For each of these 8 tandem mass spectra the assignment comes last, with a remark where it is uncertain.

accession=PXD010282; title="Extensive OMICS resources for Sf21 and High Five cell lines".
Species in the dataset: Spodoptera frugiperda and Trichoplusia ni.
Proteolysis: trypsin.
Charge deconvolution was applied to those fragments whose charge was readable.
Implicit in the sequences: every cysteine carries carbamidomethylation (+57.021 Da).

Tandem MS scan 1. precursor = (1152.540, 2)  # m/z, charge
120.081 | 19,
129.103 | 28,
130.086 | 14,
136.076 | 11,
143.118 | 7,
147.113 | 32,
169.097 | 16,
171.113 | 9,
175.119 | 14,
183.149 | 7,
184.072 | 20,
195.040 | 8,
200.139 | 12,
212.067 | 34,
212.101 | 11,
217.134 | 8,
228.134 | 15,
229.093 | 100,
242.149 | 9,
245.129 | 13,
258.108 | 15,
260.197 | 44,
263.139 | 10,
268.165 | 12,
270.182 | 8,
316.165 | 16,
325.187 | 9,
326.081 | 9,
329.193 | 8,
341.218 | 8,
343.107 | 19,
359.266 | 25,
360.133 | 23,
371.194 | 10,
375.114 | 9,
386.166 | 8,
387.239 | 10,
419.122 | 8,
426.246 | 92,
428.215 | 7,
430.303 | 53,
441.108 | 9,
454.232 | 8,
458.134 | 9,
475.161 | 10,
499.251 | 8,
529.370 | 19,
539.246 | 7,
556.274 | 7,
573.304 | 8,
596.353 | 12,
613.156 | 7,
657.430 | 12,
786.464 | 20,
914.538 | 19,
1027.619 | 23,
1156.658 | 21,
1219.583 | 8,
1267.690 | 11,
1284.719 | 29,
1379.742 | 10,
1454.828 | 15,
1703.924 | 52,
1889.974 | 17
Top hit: NNMDGDSDGIQELQEQVAVLK at M+1, 90%
Theoretical neutral mass: 2302.0747 Da | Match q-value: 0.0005
Marked peaks: 229.093 is b2, 430.303 is y4, 260.197 is y2, 212.067 is b2-NH3, 147.113 is y1, 1284.719 is y11, 129.103 is y1-H2O, 359.266 is y3, 360.133 is b3, 1027.619 is y9, 1156.658 is y10, 914.538 is y8, 529.370 is y5, 343.107 is b3-NH3, 1454.828 is y13, 228.134 is int. QV, 258.108 is int. QE, 130.086 is y1-NH3, 200.139 is int. QV-CO, 657.430 is y6, 1267.690 is y11-NH3, 371.194 is int. IQE, 475.161 is b4, 171.113 is int. GI, 458.134 is b4-NH3, 242.149 is int. IQ, 375.114 is int. DGDS, 386.166 is int. QEQ, 419.122 is int. MDGD, 270.182 is int. VAV, 499.251 is int. QELQ, 428.215 is int. GIQE, 143.118 is int. GI-CO

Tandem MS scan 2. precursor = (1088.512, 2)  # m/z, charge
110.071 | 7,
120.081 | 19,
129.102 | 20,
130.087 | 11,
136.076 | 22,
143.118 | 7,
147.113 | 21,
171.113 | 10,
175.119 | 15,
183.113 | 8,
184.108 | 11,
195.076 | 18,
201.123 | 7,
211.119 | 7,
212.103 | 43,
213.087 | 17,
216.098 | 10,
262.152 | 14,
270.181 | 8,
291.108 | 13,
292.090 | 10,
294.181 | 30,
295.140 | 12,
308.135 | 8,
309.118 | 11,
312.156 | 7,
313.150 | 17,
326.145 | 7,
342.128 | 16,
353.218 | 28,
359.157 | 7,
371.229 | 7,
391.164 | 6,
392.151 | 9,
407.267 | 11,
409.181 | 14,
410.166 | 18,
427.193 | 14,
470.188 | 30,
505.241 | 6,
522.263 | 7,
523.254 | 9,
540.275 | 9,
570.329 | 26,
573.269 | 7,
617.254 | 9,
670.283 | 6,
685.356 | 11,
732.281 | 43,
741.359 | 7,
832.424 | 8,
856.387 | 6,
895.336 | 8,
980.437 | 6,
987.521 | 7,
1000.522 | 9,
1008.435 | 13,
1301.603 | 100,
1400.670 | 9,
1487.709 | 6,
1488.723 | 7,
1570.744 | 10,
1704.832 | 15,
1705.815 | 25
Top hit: NPNTLM[+15.9949]SVPDEQFDYLFK at M+2, 99%
Theoretical neutral mass: 2173.0038 Da | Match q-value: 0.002
Marked peaks: 1301.603 is y10, 732.281 is int. PDEQFD, 212.103 is b2, 294.181 is y2, 470.188 is int. PDEQ, 570.329 is y4, 136.076 is imm. Y, 147.113 is y1, 129.102 is y1-H2O, 120.081 is imm. F, 410.166 is b4-NH3, 195.076 is b2-NH3, 313.150 is int. PNT, 213.087 is int. PD, 342.128 is int. PDE, 427.193 is b4, 409.181 is b4-H2O, 295.140 is int. PNT-H2O, 407.267 is y3, 184.108 is a2, 130.087 is y1-NH3, 309.118 is b3-NH3, 685.356 is y5, 1570.744 is y13-CH4SO, 216.098 is int. NT, 523.254 is b5-NH3, 540.275 is b5, 617.254 is int. PDEQF, 1400.670 is y11, 308.135 is b3-H2O, 832.424 is y6, 522.263 is b5-H2O, 1488.723 is y12 iso1, 326.145 is b3, 573.269 is int. PNTLM[+15.9949], 312.156 is int. VPD, 1487.709 is y12, 670.283 is b6-NH3, 856.387 is b8-NH3, 391.164 is int. QFD

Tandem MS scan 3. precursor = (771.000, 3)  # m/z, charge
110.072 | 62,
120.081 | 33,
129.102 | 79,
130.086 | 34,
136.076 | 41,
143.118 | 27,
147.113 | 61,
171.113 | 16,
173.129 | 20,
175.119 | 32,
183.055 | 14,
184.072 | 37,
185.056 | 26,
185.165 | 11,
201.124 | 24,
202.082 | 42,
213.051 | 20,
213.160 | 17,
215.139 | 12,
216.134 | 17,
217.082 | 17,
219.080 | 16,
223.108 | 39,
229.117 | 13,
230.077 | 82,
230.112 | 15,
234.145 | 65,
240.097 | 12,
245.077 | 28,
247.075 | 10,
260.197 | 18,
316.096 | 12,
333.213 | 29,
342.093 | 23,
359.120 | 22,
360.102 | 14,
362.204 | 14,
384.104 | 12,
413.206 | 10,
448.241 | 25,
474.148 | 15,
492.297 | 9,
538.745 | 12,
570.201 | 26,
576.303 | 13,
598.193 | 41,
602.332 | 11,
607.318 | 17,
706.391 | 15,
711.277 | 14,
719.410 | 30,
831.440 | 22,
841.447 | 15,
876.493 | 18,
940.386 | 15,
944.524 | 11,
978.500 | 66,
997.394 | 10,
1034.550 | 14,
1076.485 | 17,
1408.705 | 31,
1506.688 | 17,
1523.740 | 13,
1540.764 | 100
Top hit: NDEDMSITDTIHS[+79.9663]PVQDVSK, 85%
Theoretical neutral mass: 2309.9723 Da | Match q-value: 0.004
Marked peaks: 230.077 is b2, 129.102 is y1-H2O, 978.500 is y9-H3PO4, 234.145 is y2, 110.072 is imm. H, 147.113 is y1, 202.082 is a2, 130.086 is y1-NH3, 1408.705 is y13-H3PO4, 333.213 is y3, 245.077 is int. DE, 448.241 is y4, 201.124 is int. SI, 342.093 is b3-NH3, 359.120 is b3, 173.129 is int. SI-CO, 213.051 is b2-NH3, 216.134 is y2-H2O, 1076.485 is y9, 1506.688 is y13, 217.082 is int. TD, 219.080 is int. MS, 474.148 is b4, 841.447 is y8-H3PO4, 360.102 is int. DED, 576.303 is y5, 538.745 is y9++, 215.139 is int. IT, 247.075 is int. DM

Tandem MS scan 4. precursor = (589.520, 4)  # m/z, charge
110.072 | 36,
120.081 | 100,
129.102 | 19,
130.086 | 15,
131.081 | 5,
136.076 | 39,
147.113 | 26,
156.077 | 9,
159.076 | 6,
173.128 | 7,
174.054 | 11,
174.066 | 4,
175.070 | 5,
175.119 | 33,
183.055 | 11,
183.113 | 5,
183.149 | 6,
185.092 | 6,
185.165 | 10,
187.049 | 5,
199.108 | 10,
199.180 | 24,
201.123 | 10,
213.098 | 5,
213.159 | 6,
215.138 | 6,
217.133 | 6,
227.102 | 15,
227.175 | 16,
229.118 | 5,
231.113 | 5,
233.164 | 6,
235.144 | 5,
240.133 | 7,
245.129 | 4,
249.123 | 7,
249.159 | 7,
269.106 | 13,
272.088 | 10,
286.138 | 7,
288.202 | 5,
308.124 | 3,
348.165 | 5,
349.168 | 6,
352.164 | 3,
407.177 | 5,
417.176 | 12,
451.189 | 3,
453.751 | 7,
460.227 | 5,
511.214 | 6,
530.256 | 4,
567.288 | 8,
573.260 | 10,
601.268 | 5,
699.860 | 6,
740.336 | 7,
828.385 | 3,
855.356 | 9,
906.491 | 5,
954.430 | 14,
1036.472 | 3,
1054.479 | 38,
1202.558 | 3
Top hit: EFFGGSPFGDLFPEINGHGHGH, 80%
Marked peaks: 120.081 is imm. F, 1054.479 is y10, 110.072 is imm. H, 417.176 is int. PFGD, 156.077 is y1, 249.123 is a2, 286.138 is int. GDL, 213.098 is y2, 407.177 is y4, 1036.472 is y10-H2O, 828.385 is y8, 352.164 is y10+++

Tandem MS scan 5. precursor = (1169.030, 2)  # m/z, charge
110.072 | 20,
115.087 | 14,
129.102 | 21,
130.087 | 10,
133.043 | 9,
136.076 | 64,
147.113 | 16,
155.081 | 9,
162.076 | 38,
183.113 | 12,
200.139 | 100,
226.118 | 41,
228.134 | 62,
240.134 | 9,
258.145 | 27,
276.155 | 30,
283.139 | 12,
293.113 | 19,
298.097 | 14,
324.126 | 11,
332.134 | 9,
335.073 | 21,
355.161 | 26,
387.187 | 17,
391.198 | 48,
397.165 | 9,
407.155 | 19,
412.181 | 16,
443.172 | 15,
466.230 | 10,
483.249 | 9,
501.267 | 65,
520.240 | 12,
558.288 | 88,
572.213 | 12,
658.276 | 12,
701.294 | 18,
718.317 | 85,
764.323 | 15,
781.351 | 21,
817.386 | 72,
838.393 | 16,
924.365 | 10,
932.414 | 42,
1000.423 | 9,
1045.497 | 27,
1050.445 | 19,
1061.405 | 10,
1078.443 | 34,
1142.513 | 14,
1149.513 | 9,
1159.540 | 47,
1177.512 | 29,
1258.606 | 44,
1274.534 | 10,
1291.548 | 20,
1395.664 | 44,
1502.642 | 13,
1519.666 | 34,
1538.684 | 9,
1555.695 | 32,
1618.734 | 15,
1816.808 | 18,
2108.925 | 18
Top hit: NLYENFCHVNLDVCGPQEK at M+1, 99%
Theoretical neutral mass: 2335.0362 Da | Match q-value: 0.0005
Marked peaks: 200.139 is a2, 558.288 is y5, 718.317 is y6, 817.386 is y7, 501.267 is y4, 136.076 is imm. Y, 228.134 is b2, 391.198 is b3, 1159.540 is y10, 1258.606 is y11, 1395.664 is y12, 932.414 is y8, 226.118 is int. PQ, 1519.666 is b12, 1078.443 is b8, 1555.695 is y13, 276.155 is y2, 1177.512 is b9, 258.145 is y2-H2O, 1045.497 is y9, 355.161 is int. PQE, 129.102 is y1-H2O, 781.351 is b6, 1291.548 is b10, 110.072 is imm. H, 293.113 is int. YE, 1050.445 is a8, 407.155 is int. YEN, 701.294 is y6-NH3, 1816.808 is y15, 2108.925 is y17, 387.187 is y3-NH3, 412.181 is int. GPQE, 147.113 is y1, 764.323 is b6-NH3, 443.172 is int. CGPQ, 1618.734 is b13, 298.097 is int. CH, 1142.513 is y10-NH3, 1502.642 is b12-NH3, 283.139 is int. GPQ, 520.240 is b4, 130.087 is y1-NH3, 1274.534 is b10-NH3, 1061.405 is b8-NH3, 924.365 is b7-NH3, 155.081 is int. GP, 1538.684 is y13-NH3, 1149.513 is a9, 133.043 is imm. C(cam), 397.165 is int. CHV

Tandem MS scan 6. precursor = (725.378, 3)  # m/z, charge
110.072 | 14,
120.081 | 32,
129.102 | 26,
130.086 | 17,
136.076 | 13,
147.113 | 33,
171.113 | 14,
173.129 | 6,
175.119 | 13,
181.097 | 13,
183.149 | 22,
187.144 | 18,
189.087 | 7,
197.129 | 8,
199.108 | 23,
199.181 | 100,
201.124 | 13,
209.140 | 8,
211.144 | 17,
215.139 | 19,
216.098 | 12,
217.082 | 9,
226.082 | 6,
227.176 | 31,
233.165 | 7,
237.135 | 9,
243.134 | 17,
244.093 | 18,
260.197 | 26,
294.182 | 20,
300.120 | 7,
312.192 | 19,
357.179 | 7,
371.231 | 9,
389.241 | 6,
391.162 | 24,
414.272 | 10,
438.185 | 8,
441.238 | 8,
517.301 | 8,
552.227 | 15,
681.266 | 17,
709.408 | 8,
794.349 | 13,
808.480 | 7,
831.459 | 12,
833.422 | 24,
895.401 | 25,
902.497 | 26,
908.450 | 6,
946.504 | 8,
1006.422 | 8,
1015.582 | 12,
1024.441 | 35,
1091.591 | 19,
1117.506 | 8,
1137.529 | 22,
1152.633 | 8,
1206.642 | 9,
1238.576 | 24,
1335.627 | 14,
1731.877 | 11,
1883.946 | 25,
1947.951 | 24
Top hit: LLSETLM[+15.9949]W[+31.9898]HIASQVQELK, 85%
Theoretical neutral mass: 2173.1089 Da | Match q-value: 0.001
Marked peaks: 199.181 is a2, 147.113 is y1, 227.176 is b2, 260.197 is y2, 902.497 is y8, 129.102 is y1-H2O, 1883.946 is y16-CH4SO, 1947.951 is y16, 130.086 is y1-NH3, 110.072 is imm. H, 831.459 is y7, 1015.582 is y9, 1731.877 is y14, 371.231 is y3-H2O, 1152.633 is y10, 517.301 is y4, 357.179 is int. VQE, 389.241 is y3

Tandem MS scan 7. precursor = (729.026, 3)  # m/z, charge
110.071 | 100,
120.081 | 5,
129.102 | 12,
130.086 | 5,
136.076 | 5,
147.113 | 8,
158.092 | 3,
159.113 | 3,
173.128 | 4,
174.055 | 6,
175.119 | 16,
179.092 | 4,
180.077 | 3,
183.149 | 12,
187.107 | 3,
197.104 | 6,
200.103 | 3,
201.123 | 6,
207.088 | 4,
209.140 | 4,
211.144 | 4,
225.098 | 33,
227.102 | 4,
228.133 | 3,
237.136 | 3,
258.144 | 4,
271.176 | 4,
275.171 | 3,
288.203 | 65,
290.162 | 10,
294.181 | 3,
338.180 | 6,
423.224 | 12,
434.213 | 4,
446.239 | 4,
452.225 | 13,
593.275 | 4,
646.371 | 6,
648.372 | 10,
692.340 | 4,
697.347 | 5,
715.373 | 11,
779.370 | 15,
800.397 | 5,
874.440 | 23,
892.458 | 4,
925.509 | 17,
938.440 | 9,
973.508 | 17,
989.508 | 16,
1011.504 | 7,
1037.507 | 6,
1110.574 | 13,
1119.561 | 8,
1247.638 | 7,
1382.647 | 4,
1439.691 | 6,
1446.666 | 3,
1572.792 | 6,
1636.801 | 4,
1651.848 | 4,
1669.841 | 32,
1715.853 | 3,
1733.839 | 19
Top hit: HSLNPPVEHHVGW[+31.9898]IM[+15.9949]DIR, 85%
Theoretical neutral mass: 2184.0535 Da | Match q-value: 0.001
Marked peaks: 110.071 is imm. H, 288.203 is y2, 225.098 is b2, 1669.841 is y14-CH4SO, 874.440 is b8, 1733.839 is y14, 973.508 is y8-CH4SO, 175.119 is y1, 1110.574 is y9-CH4SO, 452.225 is b4, 423.224 is int. PPVE, 938.440 is y7, 1011.504 is b9, 1247.638 is b11, 1572.792 is y13-CH4SO, 201.123 is int. SL, 197.104 is a2, 1037.507 is y8, 338.180 is b3, 173.128 is int. SL-CO, 1636.801 is y13, 434.213 is b4-H2O, 271.176 is y2-NH3, 209.140 is int. HV-CO, 207.088 is b2-H2O, 228.133 is int. LN, 237.136 is int. HV, 294.181 is int. PPV, 158.092 is y1-NH3

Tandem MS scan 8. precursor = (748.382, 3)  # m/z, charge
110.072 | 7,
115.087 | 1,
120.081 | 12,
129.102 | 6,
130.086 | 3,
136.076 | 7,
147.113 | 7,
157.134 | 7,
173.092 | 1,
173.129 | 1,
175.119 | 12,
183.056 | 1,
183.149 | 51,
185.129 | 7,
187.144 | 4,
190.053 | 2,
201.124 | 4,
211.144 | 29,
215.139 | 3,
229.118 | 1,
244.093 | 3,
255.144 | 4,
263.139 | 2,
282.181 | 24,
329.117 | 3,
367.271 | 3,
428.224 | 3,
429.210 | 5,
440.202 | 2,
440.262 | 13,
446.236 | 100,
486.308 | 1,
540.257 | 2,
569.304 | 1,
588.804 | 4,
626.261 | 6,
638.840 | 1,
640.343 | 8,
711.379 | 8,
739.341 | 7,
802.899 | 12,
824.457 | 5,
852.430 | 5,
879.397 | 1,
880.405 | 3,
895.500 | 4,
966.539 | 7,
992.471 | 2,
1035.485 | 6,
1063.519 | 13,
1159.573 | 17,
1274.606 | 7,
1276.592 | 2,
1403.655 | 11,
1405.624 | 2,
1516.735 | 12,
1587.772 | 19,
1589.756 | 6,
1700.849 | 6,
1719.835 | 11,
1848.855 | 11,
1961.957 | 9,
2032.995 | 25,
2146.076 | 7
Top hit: PLALEDGGWLRPVMFDPSSR, 90%
Theoretical neutral mass: 2242.1205 Da | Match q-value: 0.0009
Marked peaks: 446.236 is y4, 183.149 is a2, 211.144 is b2, 2032.995 is y18, 282.181 is b3, 1587.772 is y14-NH3, 120.081 is imm. F, 175.119 is y1, 802.899 is y14++, 1848.855 is y16, 1719.835 is y15, 1961.957 is y17, 185.129 is int. LA, 157.134 is int. LA-CO, 2146.076 is y19, 1035.485 is y9, 429.210 is y4-NH3, 428.224 is y4-H2O